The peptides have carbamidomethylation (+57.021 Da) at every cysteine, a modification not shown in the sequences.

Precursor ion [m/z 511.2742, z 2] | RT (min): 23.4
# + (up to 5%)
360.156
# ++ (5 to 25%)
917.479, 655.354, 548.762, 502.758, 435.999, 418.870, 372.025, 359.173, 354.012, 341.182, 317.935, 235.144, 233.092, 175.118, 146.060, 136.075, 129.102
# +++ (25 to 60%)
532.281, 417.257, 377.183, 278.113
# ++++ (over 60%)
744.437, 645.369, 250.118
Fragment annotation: 175.118 = y(1) +R; 417.257 = y(2) +K(gg); 532.281 = y(3) +D; 645.369 = y(4) +I; 744.437 = y(5) +V; 278.113 = b(2) +NY; 377.183 = b(3) +V; 359.173 = b(3)-H2O; 360.156 = b(3)-NH3; 250.118 = a(2); 502.758 = prec-NH3++; 136.075 = immonium Y
Matches:
  NYVIDK(gg)R (0.99)
Modifications: a diglycine remnant of ubiquitin on K6; Formula: C44H72N14O14; Mass error: -1.4 ppm; Cleavages seen: 5 of 6; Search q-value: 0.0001; Protein: Titin (Ttn, A2ASS6); Residues: 25938-25944; Organism: Mus musculus; Measured neutral mass: 1020.534 Da; Order not fixed by the main ion series: N1-Y2

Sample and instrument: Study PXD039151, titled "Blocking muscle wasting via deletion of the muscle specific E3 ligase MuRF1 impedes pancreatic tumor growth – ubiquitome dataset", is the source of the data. This one is from Mus musculus. Recorded for this sample: material: tibialis anterior muscle (pooled); extract: diGly (K-ε-GG) ubiquitin remnant peptide enrichment. The digest was prepared with trypsin. Fragmentation by HCD; spectra measured on Orbitrap Fusion Lumos.